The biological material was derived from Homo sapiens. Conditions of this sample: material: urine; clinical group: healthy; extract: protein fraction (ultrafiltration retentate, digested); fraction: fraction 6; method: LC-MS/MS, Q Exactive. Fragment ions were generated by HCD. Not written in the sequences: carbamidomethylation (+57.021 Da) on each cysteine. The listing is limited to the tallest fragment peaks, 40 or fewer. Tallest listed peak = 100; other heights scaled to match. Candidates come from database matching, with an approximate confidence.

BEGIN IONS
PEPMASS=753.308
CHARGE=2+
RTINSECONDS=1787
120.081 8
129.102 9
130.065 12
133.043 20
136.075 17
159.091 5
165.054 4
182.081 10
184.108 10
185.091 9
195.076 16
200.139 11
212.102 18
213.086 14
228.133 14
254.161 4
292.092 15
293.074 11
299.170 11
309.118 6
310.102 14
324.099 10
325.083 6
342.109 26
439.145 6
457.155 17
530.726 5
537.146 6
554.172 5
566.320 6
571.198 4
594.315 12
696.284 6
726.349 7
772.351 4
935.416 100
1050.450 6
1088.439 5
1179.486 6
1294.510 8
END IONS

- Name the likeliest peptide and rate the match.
  NPDEDPRGPWCY
Probability correct: 0.99

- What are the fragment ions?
  182.08 y1, 342.11 y2, 935.42 y7, 1050.45 y8, 1179.49 y9, 1294.51 y10, 696.28 y11^2+, 212.10 b2, 571.20 b5, 324.10 y2-H2O, 195.08 b2-NH3, 309.12 b3-H2O, 310.10 b3-NH3, 439.15 b4-NH3, 554.17 b5-NH3, 184.11 a2, 185.09 int PD-CO, 213.09 int PD, 254.16 int PR, 457.16 int PDED, 594.32 int PRGPW, 133.04 imm C(cam), 136.08 imm Y, 159.09 imm W

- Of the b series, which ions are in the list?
  b2 and b5.